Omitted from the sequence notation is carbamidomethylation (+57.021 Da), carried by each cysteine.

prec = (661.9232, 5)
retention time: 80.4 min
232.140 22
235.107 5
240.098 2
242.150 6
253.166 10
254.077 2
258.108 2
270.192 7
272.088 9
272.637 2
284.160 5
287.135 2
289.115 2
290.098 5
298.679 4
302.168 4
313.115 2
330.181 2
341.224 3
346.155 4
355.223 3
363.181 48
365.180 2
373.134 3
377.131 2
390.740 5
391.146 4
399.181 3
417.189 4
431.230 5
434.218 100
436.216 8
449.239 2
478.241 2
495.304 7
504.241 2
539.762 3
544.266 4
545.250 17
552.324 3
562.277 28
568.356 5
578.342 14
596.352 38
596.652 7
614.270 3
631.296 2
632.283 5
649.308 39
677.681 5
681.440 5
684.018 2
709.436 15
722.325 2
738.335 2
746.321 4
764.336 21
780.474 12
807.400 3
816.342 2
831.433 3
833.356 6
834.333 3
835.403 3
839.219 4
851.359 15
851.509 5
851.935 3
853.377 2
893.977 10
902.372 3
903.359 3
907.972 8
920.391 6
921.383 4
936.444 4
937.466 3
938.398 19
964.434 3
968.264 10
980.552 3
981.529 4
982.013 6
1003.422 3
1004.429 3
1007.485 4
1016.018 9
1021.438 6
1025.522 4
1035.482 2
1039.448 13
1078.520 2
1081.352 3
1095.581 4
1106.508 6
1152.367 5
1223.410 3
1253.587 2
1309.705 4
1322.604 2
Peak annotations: no ion series assigned
ID: unassigned

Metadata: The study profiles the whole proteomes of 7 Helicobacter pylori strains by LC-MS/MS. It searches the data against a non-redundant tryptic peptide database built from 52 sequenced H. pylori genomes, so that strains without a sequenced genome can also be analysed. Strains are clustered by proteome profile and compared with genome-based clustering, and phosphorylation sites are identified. Recorded for this sample: organism: Helicobacter pylori. The digesting enzyme was trypsin.